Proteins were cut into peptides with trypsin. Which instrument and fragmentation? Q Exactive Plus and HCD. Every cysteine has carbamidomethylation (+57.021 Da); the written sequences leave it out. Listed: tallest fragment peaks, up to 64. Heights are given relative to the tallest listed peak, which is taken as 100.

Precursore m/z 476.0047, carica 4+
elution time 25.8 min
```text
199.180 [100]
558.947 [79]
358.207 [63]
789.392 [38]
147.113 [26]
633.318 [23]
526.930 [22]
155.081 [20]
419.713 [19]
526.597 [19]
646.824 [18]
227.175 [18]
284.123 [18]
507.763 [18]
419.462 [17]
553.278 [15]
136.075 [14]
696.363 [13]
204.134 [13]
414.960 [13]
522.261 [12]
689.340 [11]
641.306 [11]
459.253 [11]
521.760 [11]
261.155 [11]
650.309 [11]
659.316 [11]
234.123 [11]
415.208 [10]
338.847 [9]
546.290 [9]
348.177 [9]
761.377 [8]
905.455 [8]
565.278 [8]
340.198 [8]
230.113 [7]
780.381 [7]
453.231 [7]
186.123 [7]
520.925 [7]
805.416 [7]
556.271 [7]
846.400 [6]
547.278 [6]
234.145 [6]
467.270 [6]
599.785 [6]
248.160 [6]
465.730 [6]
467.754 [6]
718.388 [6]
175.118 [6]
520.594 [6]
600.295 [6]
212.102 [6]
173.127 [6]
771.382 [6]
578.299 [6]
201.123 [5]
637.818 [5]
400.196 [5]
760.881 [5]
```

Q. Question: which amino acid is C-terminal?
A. Residue: lysine (K).

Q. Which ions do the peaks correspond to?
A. 199.180 a2 | 558.947 y17 3+ | 358.207 y4 | 789.392 y16 2+ | 147.113 y1 | 633.318 y7 | 526.930 y16 3+ iso1 | 155.081 internal-PG | 419.713 y17 4+ iso1 | 526.597 y16 3+ | 646.824 y13 2+ | 227.175 b2 | 284.123 internal-PGE | 419.462 y17 4+ | 696.363 y14 2+ | 204.134 y2 | 459.253 y5 | 261.155 y3 | 546.290 y6 | 761.377 y15 2+ iso1 | 340.198 y4-H2O | 230.113 internal-ATG | 780.381 y16-H2O 2+ | 186.123 y2-H2O | 212.102 internal-PGG | 578.299 y12 2+ | 637.818 y13-H2O 2+ | 760.881 y15 2+

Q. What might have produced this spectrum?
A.
  LIPGEVHRATGHSSTPGGK: very high